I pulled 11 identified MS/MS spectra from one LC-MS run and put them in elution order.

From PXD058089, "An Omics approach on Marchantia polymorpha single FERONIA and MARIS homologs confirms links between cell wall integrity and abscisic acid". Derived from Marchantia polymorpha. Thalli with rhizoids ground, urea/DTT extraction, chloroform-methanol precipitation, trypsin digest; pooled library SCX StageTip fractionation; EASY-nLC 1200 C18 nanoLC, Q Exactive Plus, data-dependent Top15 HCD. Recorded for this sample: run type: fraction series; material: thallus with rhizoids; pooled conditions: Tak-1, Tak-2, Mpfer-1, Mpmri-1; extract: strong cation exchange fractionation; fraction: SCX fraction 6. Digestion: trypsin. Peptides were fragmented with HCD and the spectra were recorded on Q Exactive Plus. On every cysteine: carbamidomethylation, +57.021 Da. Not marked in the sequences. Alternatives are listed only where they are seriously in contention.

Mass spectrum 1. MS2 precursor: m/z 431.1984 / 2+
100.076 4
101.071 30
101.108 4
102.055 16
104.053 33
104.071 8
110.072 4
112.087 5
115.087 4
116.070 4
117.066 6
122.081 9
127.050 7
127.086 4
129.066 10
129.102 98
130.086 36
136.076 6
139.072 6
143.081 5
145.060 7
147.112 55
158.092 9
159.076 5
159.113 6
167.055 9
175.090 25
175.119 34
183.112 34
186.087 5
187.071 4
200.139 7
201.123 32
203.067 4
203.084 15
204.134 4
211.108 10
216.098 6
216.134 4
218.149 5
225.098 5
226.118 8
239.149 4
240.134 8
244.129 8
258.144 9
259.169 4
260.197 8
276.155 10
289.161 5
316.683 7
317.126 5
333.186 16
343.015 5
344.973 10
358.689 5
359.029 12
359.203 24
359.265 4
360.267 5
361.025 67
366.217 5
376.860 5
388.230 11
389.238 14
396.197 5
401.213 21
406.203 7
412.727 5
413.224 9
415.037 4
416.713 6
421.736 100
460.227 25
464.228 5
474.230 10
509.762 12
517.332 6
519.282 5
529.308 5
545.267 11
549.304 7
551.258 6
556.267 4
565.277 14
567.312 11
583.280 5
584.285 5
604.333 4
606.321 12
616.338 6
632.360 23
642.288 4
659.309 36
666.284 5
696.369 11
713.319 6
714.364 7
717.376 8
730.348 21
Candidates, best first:
1. MANADSPR, probability 0.99
Molecular formula: C33H56N12O13S | Calculated mass: 860.3811 Da | Precursor mass error: +1.4 ppm | Bond coverage: 6 of 7 | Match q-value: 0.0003
Interpreted peaks: imm. M at 104.053, imm. R-NH3 at 112.087, y1-NH3 at 158.092, a2 at 175.090, y1 at 175.119, b2 at 203.084, b3 at 317.126, y3 at 359.203, y4 at 474.230, y5 at 545.267, y6-NH3 at 642.288, y6 at 659.309, y7-NH3 at 713.319, y7 at 730.348
Probably co-isolated: EVDKLEK (2+), giving y1 at 147.112, y2 at 276.155, y3 at 389.238, y4 at 517.332, y5 at 632.360, b6 at 714.364

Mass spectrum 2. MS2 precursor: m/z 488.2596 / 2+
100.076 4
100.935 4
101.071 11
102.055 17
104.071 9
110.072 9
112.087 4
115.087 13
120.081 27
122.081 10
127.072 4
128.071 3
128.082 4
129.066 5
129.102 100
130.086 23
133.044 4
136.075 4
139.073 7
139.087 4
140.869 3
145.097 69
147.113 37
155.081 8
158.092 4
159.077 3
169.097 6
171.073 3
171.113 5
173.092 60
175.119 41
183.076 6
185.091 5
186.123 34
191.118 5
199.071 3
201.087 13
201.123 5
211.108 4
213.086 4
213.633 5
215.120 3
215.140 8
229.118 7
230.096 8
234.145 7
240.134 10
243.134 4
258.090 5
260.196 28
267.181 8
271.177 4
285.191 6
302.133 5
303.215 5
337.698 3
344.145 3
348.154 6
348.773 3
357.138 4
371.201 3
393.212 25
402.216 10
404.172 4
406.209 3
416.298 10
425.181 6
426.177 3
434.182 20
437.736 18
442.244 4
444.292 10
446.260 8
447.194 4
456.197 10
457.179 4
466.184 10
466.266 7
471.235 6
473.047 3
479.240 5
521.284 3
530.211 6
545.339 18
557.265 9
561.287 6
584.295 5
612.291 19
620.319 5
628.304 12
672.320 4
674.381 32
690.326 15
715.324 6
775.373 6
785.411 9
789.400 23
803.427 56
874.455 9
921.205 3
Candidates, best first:
1. TAEEELKR, probability 0.99
Molecular formula: C40H70N12O16 | Calculated mass: 974.5033 Da | Precursor mass error: +1.4 ppm | Bond coverage: 7 of 7 | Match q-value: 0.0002
Interpreted peaks: imm. E at 102.055, imm. R-NH3 at 112.087, a2 at 145.097, b2-H2O at 155.081, y1-NH3 at 158.092, b2 at 173.092, y1 at 175.119, b3 at 302.133, y2 at 303.215, y5^2+ at 337.698, y6-H2O^2+ at 393.212, y6^2+ at 402.216, y3 at 416.298, y7^2+ at 437.736, y4 at 545.339, y5 at 674.381, y6-H2O at 785.411, y6 at 803.427, y7 at 874.455
Probably co-isolated: GKVEDADLK (2+), giving y1 at 147.113, b2 at 186.123, y2 at 260.196, b3 at 285.191, y4 at 446.260, y5 at 561.287, y6 at 690.326, b7 at 715.324, y7 at 789.400

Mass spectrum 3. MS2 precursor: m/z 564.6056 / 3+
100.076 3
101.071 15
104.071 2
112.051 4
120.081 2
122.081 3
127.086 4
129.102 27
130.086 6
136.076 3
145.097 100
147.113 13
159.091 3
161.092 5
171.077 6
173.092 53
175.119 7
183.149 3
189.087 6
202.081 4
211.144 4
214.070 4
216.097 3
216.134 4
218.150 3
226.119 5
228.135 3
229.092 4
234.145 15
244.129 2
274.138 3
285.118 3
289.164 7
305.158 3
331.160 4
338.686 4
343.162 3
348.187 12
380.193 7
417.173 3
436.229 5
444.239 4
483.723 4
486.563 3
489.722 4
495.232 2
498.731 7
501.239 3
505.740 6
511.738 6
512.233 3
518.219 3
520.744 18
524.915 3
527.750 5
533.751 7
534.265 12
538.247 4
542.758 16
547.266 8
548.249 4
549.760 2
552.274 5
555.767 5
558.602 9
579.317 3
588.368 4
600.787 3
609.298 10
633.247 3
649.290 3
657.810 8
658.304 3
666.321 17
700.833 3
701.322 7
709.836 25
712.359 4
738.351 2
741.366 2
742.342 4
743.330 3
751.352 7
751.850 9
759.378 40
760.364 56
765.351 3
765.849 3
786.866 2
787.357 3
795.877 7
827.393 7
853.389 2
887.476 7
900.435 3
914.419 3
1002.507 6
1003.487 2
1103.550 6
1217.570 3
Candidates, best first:
1. TATSNNTDKPQWNSK, probability 0.99
Molecular formula: C70H110N22O27 | Calculated mass: 1690.7911 Da | Precursor mass error: +2.3 ppm | Bond coverage: 13 of 14 | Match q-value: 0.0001
Interpreted peaks: imm. Q at 101.071, y1-H2O at 129.102, y1-NH3 at 130.086, a2 at 145.097, y1 at 147.113, imm. W at 159.091, internal TS-CO at 161.092, internal TS-H2O at 171.077, b2 at 173.092, internal TS at 189.087, internal SN at 202.081, internal NT at 216.097, y2-H2O at 216.134, internal PQ at 226.119, internal NN at 229.092, y2 at 234.145, internal DK at 244.129, b3 at 274.138, y3-NH3 at 331.160, b4-H2O at 343.162, y3 at 348.187, y6^2+ at 380.193, internal TSNN at 417.173, y7^2+ at 444.239, y4 at 534.265, y9^2+ at 552.274, precursor-H2O^3+ at 558.602, y10-NH3^2+ at 600.787, y10^2+ at 609.298, y11-NH3^2+ at 657.810, y11^2+ at 666.321, y12-H2O^2+ at 700.833, y12-NH3^2+ at 701.322, y12^2+ at 709.836, y6-H2O at 741.366, y6-NH3 at 742.342, y13-H2O^2+ at 751.352, y13-NH3^2+ at 751.850, y6 at 759.378, y13^2+ at 760.364, y14-H2O^2+ at 786.866, y14-NH3^2+ at 787.357, y14^2+ at 795.877, y7 at 887.476, y8 at 1002.507, y9 at 1103.550

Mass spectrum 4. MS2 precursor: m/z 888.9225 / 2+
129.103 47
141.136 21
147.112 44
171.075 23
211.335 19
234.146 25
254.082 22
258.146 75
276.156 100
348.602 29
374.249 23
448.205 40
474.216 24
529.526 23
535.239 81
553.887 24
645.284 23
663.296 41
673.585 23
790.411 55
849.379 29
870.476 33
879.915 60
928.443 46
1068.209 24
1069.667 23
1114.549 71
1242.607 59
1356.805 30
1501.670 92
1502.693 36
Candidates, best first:
1. TNGGVRDEVSVQSGDEK, probability 0.90
Molecular formula: C70H117N23O31 | Calculated mass: 1775.8286 Da | Precursor mass error: +1.0 ppm | Bond coverage: 6 of 16 | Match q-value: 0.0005
Interpreted peaks: y1-H2O at 129.103, y1 at 147.112, y2-H2O at 258.146, y2 at 276.156, y4 at 448.205, y5 at 535.239, y6-H2O at 645.284, y6 at 663.296, y8 at 849.379, precursor-H2O^2+ at 879.915, b9 at 928.443, b11 at 1114.549, b12 at 1242.607, b15 at 1501.670

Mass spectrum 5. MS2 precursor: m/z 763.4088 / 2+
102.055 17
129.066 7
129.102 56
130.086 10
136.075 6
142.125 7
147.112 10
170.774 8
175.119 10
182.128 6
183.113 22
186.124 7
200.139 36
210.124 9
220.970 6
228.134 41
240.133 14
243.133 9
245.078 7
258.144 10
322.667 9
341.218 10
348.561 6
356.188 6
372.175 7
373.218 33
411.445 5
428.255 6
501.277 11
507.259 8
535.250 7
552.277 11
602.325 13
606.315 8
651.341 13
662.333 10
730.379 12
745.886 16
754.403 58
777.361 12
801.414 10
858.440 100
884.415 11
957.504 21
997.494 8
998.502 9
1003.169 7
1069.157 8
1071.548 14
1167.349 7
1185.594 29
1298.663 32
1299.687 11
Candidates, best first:
1. QVLNNVGAQTGAPTR, probability 0.99
Molecular formula: C63H108N22O22 | Calculated mass: 1524.8009 Da | Precursor mass error: +1.4 ppm | Bond coverage: 11 of 14 | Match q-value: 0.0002
Interpreted peaks: internal GA at 129.066, y1 at 175.119, a2 at 200.139, b2-H2O at 210.124, b2 at 228.134, b3 at 341.218, y3-NH3 at 356.188, y3 at 373.218, y5 at 501.277, b5-NH3 at 552.277, y6 at 602.325, b6-NH3 at 651.341, y7 at 730.379, precursor-H2O^2+ at 754.403, y8 at 801.414, y9 at 858.440, y10 at 957.504, y11 at 1071.548, y12 at 1185.594

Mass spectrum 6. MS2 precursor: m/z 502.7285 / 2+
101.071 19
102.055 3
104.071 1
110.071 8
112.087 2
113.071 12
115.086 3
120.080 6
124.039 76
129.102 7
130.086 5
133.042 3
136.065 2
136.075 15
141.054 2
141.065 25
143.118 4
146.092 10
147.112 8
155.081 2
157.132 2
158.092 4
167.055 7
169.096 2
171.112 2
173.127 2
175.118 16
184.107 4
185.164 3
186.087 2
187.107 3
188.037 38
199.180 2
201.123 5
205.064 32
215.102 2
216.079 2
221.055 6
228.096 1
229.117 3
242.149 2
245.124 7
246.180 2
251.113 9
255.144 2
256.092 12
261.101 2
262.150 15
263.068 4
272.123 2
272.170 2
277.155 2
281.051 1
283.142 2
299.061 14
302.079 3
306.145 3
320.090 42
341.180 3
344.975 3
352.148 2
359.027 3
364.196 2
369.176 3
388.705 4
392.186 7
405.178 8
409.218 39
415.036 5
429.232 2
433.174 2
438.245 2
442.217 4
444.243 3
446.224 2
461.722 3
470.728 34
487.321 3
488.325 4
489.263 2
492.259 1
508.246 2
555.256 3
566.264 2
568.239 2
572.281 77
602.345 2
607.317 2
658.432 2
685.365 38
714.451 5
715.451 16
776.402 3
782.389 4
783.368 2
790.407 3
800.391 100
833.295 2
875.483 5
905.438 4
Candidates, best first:
1. GM[+15.9949]DLYFSR, probability 0.99
Molecular formula: C44H65N11O14S | Calculated mass: 1003.4433 Da | Precursor mass error: -0.9 ppm | Bond coverage: 6 of 7 | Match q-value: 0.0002
Interpreted peaks: imm. R-NH3 at 112.087, imm. F at 120.080, imm. Y at 136.075, b2-CH4SO at 141.065, y1-NH3 at 158.092, y1 at 175.118, internal DL-CO at 201.123, b2 at 205.064, internal DL at 229.117, y2-NH3 at 245.124, b3-CH4SO at 256.092, y2 at 262.150, internal M[+15.9949]D at 263.068, internal LY at 277.155, b3-H2O at 302.079, b3 at 320.090, b4-CH4SO at 369.176, a4 at 405.178, y3 at 409.218, b4 at 433.174, precursor-CH4SO^2+ at 470.728, y4-NH3 at 555.256, y4 at 572.281, y5 at 685.365, y6-NH3 at 783.368, y6 at 800.391

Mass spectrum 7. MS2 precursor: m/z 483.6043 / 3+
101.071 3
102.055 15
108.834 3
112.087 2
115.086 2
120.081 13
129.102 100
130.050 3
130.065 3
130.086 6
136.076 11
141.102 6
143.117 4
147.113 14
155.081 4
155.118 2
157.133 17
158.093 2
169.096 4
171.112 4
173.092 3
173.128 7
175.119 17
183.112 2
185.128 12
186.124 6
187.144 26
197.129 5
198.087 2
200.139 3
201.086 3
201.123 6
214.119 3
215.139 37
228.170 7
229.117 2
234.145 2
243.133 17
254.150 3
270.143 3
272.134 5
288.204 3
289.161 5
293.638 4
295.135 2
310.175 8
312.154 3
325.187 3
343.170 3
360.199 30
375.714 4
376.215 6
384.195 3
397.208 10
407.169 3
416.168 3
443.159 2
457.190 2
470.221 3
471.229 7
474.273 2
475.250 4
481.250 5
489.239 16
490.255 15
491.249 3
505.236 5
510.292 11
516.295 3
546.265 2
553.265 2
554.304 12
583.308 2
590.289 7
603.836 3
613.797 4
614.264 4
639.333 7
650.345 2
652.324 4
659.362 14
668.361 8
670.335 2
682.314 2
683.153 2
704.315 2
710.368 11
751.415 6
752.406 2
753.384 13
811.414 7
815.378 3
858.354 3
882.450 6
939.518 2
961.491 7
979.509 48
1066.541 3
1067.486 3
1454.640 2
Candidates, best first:
1. IEVKPATAELSYK, probability 0.99
Molecular formula: C66H109N15O21 | Calculated mass: 1447.7922 Da | Precursor mass error: -0.8 ppm | Bond coverage: 12 of 12 | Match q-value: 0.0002
Interpreted peaks: imm. E at 102.055, y1-H2O at 129.102, y1-NH3 at 130.086, imm. Y at 136.076, y1 at 147.113, a2 at 215.139, b2 at 243.133, internal PAT at 270.143, y2 at 310.175, y3 at 397.208, internal PATAE at 470.221, y9-H2O^2+ at 481.250, y9^2+ at 490.255, y4 at 510.292, y10^2+ at 554.304, internal PATAEL at 583.308, y11^2+ at 603.836, y5 at 639.333, y12-H2O^2+ at 659.362, y12^2+ at 668.361, y6 at 710.368, y7 at 811.414, y8 at 882.450, b9 at 939.518, y9-H2O at 961.491, y9 at 979.509

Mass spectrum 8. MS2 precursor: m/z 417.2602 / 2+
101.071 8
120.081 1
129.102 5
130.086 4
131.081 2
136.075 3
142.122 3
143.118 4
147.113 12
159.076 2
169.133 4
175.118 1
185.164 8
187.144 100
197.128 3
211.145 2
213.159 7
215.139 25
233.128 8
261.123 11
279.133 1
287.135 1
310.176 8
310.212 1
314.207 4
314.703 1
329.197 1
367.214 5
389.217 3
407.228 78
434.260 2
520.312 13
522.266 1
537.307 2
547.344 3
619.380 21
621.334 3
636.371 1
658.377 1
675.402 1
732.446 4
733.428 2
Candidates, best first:
1. TLVIPYK, probability 0.99
Molecular formula: C41H68N8O10 | Calculated mass: 832.5058 Da | Precursor mass error: +0.0 ppm | Bond coverage: 5 of 6 | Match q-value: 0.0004
Interpreted peaks: y1-H2O at 129.102, y1-NH3 at 130.086, imm. Y at 136.075, y1 at 147.113, internal LV-CO at 185.164, a2 at 187.144, b2-H2O at 197.128, internal IP at 211.145, internal LV at 213.159, b2 at 215.139, internal PY-CO at 233.128, internal PY at 261.123, y2 at 310.176, internal VIP at 310.212, b3 at 314.207, y3-H2O at 389.217, y3 at 407.228, y4 at 520.312, y5 at 619.380

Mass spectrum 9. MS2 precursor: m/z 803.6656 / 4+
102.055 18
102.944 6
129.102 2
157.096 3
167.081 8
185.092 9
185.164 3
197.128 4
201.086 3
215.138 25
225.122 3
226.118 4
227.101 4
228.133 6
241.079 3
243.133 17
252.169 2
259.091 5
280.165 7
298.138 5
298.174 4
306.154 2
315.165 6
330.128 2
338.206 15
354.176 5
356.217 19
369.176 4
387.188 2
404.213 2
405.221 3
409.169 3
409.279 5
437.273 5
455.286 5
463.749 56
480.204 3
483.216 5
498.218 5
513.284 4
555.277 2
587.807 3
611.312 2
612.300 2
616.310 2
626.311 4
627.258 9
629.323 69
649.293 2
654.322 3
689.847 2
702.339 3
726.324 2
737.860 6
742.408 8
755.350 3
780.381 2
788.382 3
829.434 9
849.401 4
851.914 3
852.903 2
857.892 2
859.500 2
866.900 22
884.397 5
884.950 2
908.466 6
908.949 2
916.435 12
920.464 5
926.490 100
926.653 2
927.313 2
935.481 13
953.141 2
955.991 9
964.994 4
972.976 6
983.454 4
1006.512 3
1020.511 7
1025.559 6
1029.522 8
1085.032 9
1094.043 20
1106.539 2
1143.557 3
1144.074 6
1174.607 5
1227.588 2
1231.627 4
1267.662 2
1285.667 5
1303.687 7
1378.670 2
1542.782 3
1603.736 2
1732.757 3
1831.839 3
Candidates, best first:
1. EILVPAHVEDTVKEPEAAEEVPSIPQQEK, probability 0.90
Molecular formula: C141H227N35O50 | Calculated mass: 3210.6296 Da | Precursor mass error: +1.1 ppm | Bond coverage: 13 of 28 | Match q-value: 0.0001
Interpreted peaks: a1 at 102.055, y1-H2O at 129.102, internal PS-CO at 157.096, internal PS-H2O at 167.081, internal PS at 185.092, internal VP at 197.128, internal EA at 201.086, a2 at 215.138, b2-H2O at 225.122, internal PQ at 226.118, internal EP at 227.101, internal EE-H2O at 241.079, b2 at 243.133, internal EE at 259.091, internal PSI-H2O at 280.165, internal PEA at 298.138, internal PSI at 298.174, internal PAH at 306.154, y5^2+ at 315.165, internal AEE at 330.128, b3-H2O at 338.206, internal PQQ at 354.176, b3 at 356.217, internal PEAA at 369.176, y3-NH3 at 387.188, y3 at 404.213, internal VPAH at 405.221, b4-H2O at 437.273, b4 at 455.286, y8^2+ at 463.749, internal PQQE at 483.216, internal PEAAE at 498.218, y9^2+ at 513.284, y5-H2O at 611.312, y5-NH3 at 612.300, internal PEAAEE at 627.258, y5 at 629.323, internal PAHVED at 649.293, y6 at 742.408, y7 at 829.434, b8 at 859.500, b16-H2O^2+ at 884.950, b17-H2O^2+ at 920.464, y8 at 926.490, b18-H2O^2+ at 955.991, b18^2+ at 964.994, b19-H2O^2+ at 1020.511, y9 at 1025.559, b19^2+ at 1029.522, b20-H2O^2+ at 1085.032, b20^2+ at 1094.043, b12-H2O at 1285.667, b12 at 1303.687

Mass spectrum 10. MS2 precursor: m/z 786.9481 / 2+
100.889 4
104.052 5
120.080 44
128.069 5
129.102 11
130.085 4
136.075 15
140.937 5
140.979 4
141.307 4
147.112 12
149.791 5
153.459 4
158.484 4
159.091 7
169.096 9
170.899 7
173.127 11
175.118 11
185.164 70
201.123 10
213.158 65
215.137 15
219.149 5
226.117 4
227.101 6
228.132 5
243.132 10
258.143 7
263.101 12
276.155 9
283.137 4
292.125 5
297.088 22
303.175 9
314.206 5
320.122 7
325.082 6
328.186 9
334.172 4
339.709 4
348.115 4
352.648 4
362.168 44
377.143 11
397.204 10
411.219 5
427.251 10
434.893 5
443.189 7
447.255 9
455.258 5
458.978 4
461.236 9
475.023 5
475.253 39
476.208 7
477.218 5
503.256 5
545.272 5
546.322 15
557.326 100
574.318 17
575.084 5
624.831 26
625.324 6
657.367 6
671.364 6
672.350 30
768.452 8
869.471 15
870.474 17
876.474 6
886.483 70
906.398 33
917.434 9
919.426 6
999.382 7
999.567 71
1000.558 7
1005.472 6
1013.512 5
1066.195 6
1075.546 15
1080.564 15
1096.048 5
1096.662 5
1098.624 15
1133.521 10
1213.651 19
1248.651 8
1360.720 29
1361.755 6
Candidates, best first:
1. LVFDVITIDPALEK, probability 0.99
Molecular formula: C74H121N15O22 | Calculated mass: 1571.8811 Da | Precursor mass error: +0.4 ppm | Bond coverage: 9 of 13 | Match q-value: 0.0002
Interpreted peaks: imm. F at 120.080, y1-H2O at 129.102, y1-NH3 at 130.085, y1 at 147.112, internal PA at 169.096, a2 at 185.164, b2 at 213.158, internal IT at 215.137, internal LE at 243.132, y2-H2O at 258.143, internal FD at 263.101, y2 at 276.155, internal VIT at 314.206, internal DVI at 328.186, internal VFD at 362.168, internal IDPA at 397.204, internal PALE at 411.219, a4 at 447.255, internal VFDV at 461.236, b4 at 475.253, a5 at 546.322, y5 at 557.326, b5 at 574.318, y6 at 672.350, y8 at 886.483, y9 at 999.567, y10 at 1098.624, y11 at 1213.651, y12 at 1360.720

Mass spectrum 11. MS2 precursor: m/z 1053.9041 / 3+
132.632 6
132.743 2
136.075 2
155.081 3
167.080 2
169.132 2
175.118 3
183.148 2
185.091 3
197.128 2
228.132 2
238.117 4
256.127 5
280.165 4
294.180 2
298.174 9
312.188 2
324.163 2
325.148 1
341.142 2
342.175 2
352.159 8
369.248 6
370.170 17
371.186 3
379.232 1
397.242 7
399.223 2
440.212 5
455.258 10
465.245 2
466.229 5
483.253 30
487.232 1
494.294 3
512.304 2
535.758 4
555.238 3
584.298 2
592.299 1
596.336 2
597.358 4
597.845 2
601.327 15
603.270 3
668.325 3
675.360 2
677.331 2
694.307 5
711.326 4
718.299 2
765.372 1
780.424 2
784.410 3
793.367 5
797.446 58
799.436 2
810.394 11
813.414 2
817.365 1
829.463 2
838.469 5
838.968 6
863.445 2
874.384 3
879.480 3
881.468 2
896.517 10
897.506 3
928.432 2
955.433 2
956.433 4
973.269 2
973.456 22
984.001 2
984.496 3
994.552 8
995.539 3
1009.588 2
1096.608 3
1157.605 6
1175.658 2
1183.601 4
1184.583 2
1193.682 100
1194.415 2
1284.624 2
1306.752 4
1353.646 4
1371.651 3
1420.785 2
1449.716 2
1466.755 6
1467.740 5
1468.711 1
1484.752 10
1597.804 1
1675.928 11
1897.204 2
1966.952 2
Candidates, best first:
1. VGVDPENVYPITSLPGTNIPSLVPVPSIER, probability 0.90
Molecular formula: C143H231N35O45 | Calculated mass: 3158.6863 Da | Precursor mass error: +1.3 ppm | Bond coverage: 16 of 29 | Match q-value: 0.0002
Interpreted peaks: imm. Y at 136.075, internal PG at 155.081, internal PS-H2O at 167.080, internal VP-CO at 169.132, y1 at 175.118, internal PS at 185.091, internal VP at 197.128, internal NI at 228.132, internal PGT-H2O at 238.117, internal PGT at 256.127, internal SLP-H2O at 280.165, internal PVP at 294.180, internal SLP at 298.174, internal PIT at 312.188, internal PEN at 341.142, internal PGTN at 370.170, b4 at 371.186, internal PSLV at 397.242, y7^2+ at 399.223, internal PENV at 440.212, internal PGTNI at 483.253, internal PSLVP at 494.294, internal PITSL at 512.304, y5-NH3 at 584.298, y5 at 601.327, internal PENVY at 603.270, b7-NH3 at 694.307, b7 at 711.326, y7-NH3 at 780.424, b8-NH3 at 793.367, y7 at 797.446, b8 at 810.394, y16-H2O^2+ at 829.463, y16^2+ at 838.469, y16^2+ isotope at 838.968, y8-NH3 at 879.480, y8 at 896.517, b9-H2O at 955.433, b9-NH3 at 956.433, b9 at 973.456, y9 at 1009.588, y22^2+ at 1175.658, b11 at 1183.601, y11 at 1193.682, b12 at 1284.624, y12 at 1306.752, b13-H2O at 1353.646, b13 at 1371.651, y13 at 1420.785, b14-H2O at 1466.755, b14-NH3 at 1467.740, b14 at 1484.752, y16 at 1675.928